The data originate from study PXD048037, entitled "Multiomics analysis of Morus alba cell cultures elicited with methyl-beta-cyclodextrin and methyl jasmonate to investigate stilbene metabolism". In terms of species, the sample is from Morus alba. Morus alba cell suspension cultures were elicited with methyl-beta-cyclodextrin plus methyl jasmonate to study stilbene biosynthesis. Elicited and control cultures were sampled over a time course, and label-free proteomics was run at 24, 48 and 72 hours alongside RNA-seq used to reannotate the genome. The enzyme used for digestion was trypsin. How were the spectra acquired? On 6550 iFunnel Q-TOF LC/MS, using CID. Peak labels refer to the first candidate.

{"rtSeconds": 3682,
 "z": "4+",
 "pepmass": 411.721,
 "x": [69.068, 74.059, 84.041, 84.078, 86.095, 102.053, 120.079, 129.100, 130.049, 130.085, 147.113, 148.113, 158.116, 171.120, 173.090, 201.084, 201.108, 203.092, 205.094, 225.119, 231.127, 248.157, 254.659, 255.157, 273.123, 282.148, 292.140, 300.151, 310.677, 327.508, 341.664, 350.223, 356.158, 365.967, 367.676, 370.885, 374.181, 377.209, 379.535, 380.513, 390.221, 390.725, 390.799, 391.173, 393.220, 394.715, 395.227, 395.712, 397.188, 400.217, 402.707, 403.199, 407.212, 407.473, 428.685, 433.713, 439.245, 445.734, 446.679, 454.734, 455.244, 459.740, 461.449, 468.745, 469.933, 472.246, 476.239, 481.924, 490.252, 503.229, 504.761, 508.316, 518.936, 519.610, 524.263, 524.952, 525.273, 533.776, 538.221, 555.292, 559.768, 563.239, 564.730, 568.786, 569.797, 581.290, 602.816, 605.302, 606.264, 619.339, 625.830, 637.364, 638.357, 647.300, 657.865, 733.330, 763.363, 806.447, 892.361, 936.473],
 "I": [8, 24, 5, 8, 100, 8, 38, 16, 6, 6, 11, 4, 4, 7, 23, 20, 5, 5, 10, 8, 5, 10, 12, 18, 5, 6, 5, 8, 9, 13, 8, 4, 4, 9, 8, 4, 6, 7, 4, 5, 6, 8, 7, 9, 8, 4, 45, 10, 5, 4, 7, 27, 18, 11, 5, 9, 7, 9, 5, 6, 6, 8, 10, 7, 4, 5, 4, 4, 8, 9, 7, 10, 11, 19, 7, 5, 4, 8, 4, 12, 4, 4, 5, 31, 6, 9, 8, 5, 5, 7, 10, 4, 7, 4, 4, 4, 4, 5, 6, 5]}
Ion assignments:
ion	m/z
y1++	74.059
Imm-L/I	86.095
Imm-E	102.053
Imm-F	120.079
y1-H2O	129.100
y1-NH3	130.085
y1	147.113
a2	173.090
b2	201.084
y2	248.157
y4++	254.659
y3-H2O	377.209
b7++	391.173
y3	395.227
precursor-H2O++++	407.212
y12+++	481.924
y4	508.316
y13+++	524.952
b5	538.221
b10-H2O++	559.768
b10++	568.786
y5-H2O	619.339
y5	637.364
y11++	657.865
Possible peptides: {"AEEAHKDLLEIFTK": "99%"}
Modified residues: none | Molecular formula: C74H118N18O24 | Explained intensity: 44% | Backbone bonds with an ion: 10 of 13 | Protein match: Dienelactone hydrolase domain-containing protein (L484_010045, W9SA73) | Position in protein: 223-236